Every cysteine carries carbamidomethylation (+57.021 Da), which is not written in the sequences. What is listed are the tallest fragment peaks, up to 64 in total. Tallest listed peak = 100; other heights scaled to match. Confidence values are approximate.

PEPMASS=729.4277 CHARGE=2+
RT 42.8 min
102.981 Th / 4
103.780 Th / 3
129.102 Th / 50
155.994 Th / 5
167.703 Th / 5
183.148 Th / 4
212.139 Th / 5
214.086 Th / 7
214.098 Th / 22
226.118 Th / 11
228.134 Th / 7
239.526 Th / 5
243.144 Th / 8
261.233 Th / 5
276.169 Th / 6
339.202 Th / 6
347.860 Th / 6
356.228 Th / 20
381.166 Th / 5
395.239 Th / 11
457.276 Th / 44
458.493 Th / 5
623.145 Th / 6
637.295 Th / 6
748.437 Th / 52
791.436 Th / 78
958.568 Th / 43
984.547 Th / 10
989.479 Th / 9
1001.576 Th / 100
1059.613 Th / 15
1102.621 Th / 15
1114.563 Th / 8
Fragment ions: y1-H2O at 129.102 | internal PQ at 226.118 | b2 at 228.134 | internal NK at 243.144 | y2-H2O at 276.169 | b3-NH3 at 339.202 | b3 at 356.228 | b4 at 457.276 | y6 at 791.436 | y8-NH3 at 984.547 | y8 at 1001.576 | y9 at 1102.621
Rank 1: LNKTPIPQTK[Carbamyl]FK
Assignment confidence: unlikely, 35%

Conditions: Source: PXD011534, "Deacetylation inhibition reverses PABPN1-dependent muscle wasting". The sample originates from Mus musculus. Experimental condition: genotype: PABPN1 knockdown (shRNA); extract: acetyl-lysine peptide enrichment. Proteolysis was carried out with trypsin. The experiment used Q Exactive as its mass spectrometer.